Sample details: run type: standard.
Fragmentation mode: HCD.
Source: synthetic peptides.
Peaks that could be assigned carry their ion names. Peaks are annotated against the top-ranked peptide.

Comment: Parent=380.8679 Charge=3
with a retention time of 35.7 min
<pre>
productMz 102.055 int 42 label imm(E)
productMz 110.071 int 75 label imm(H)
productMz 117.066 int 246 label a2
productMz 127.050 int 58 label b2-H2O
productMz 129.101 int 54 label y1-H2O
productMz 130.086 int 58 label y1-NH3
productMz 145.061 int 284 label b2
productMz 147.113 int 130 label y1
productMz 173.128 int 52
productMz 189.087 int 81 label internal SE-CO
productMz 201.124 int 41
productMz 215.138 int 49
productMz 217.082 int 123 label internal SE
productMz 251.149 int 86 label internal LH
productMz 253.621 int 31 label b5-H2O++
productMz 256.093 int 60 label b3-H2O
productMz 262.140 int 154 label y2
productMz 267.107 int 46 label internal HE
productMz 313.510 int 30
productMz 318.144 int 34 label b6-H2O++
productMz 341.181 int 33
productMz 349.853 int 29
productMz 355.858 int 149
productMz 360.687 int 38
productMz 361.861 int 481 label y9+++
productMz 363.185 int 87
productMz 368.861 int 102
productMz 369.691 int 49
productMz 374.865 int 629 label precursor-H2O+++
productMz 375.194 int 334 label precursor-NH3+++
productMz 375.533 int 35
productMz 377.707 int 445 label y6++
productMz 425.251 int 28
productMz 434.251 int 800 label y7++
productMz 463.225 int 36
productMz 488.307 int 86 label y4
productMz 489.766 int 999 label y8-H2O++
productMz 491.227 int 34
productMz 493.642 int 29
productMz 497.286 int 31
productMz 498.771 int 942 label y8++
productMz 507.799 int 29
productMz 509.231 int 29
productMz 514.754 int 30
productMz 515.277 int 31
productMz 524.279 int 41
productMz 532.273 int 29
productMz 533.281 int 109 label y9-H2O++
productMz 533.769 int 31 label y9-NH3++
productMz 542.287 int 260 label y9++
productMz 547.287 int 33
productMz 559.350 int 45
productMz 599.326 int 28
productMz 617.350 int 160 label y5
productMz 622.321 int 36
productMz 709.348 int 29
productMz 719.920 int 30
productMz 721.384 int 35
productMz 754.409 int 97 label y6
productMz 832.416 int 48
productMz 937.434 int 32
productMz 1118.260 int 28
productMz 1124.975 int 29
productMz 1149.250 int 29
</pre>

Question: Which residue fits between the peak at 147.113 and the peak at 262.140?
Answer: The separation is 115.027, consistent with aspartate (D) at residue mass 115.027.

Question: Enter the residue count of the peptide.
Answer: It contains 10 residues.

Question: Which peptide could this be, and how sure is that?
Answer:
* GSELHEIIDK, high